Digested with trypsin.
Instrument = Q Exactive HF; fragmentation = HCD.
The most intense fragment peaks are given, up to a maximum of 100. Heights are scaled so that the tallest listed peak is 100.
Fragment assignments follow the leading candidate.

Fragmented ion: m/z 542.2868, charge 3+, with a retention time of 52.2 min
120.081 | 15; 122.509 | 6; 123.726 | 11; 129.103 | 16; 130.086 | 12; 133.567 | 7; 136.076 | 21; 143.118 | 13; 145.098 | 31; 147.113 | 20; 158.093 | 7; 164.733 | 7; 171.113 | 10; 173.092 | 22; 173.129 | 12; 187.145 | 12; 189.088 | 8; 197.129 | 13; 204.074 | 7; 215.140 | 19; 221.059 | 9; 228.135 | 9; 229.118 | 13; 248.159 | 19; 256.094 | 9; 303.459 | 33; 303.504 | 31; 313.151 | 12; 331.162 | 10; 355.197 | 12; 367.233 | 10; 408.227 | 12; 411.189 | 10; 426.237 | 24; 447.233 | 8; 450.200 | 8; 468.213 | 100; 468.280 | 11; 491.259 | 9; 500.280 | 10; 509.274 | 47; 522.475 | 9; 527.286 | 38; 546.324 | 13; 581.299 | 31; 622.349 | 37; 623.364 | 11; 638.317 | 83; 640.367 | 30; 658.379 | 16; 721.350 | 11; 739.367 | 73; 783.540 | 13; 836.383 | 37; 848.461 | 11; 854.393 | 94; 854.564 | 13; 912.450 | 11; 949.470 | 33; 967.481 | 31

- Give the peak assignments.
  129.103 → y(1)-H2O
130.086 → y(1)-NH3
143.118 → internal GI-CO
145.098 → a(2)
147.113 → y(1)
171.113 → internal GI
173.092 → b(2)
187.145 → internal TL-CO
197.129 → internal TL-H2O
215.140 → internal TL
221.059 → internal GM[+31.9898]
228.135 → internal GIG
229.118 → internal ID
248.159 → y(2)
313.151 → b(4)-H2O
331.162 → b(4)
411.189 → y(3)
426.237 → b(5)-H2O
450.200 → y(4)-H2O
468.213 → y(4)
527.286 → b(6)-H2O
581.299 → y(5)
638.317 → y(6)
640.367 → b(7)-H2O
658.379 → b(7)
721.350 → y(7)-H2O
739.367 → y(7)
836.383 → y(8)-H2O
854.393 → y(8)
949.470 → y(9)-H2O
967.481 → y(9)

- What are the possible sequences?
  TAGTLTIIDTGIGM[+31.9898]TK
Confidence: 90%